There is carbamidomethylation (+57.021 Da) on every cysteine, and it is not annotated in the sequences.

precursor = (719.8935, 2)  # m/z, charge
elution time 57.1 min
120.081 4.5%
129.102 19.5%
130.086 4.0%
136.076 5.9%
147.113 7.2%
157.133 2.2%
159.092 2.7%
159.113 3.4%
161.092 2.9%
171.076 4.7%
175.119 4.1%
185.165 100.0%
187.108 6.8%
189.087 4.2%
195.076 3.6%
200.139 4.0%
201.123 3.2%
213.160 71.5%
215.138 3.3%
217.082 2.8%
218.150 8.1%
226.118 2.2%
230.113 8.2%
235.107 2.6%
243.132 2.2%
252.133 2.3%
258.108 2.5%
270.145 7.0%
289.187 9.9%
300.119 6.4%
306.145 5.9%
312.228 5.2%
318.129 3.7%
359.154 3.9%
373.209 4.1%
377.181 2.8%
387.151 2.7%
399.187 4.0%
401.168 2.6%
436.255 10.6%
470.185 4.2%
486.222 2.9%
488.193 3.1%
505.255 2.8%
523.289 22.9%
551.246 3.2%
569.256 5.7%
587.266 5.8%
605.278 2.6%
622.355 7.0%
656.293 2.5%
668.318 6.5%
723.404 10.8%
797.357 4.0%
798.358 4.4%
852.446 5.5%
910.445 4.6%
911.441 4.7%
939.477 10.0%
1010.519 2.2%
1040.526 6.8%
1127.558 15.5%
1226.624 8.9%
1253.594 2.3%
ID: VIVSTSETVSFAAK, probability 99%
Modified residues: none; Theoretical neutral mass: 1437.7715 Da; Error: +0.7 ppm; Bond coverage: 12 of 13; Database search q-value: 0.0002; Order not fixed by the main ion series: V1-I2
Annotated peaks: 185.165 is a2 | 213.160 is b2 | 523.289 is y5 | 129.102 is y1-H2O | 1127.558 is y11 | 723.404 is y7 | 436.255 is y4 | 939.477 is y9 | 289.187 is y3 | 1226.624 is y12 | 218.150 is y2 | 147.113 is y1 | 622.355 is y6 | 1040.526 is y10 | 187.108 is internal VS | 300.119 is internal TSE-H2O | 306.145 is internal SFA | 852.446 is y8 | 312.228 is b3 | 171.076 is internal ST-H2O | 120.081 is imm. F | 189.087 is internal ST | 200.139 is y2-H2O | 130.086 is y1-NH3 | 318.129 is internal TSE | 159.113 is internal VS-CO | 201.123 is y2-NH3 | 161.092 is internal ST-CO | 217.082 is internal SE | 377.181 is internal SFAA | 235.107 is internal SF

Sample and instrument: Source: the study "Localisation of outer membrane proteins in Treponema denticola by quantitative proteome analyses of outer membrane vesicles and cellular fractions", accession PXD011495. Organism: Treponema denticola ATCC 35405. Sample conditions: strain: ATCC 35405. The proteins were cleaved with trypsin. Source instrument: Q Exactive.